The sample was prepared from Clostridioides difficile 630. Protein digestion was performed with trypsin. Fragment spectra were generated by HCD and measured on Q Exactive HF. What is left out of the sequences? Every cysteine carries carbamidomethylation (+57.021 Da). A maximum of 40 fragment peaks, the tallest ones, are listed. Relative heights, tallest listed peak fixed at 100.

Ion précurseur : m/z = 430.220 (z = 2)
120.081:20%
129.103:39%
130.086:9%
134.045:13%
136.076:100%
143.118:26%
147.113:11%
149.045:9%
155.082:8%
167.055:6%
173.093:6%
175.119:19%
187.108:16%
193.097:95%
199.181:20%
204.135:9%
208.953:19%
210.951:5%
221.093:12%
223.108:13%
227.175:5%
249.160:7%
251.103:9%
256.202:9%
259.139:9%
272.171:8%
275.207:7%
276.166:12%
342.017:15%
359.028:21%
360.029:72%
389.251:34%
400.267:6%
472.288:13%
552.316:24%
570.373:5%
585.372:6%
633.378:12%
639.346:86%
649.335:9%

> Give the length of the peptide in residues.
7 amino acid residues.

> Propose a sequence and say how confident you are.
GYSYITR (99%)

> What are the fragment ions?
136.076 imm(Y) | 175.119 y1 | 193.097 a2 | 221.093 b2 | 223.108 int(YS-CO) | 251.103 int(YS) | 259.139 y2-NH3 | 276.166 y2 | 389.251 y3 | 552.316 y4 | 639.346 y5

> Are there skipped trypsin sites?
Zero.

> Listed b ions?
b2.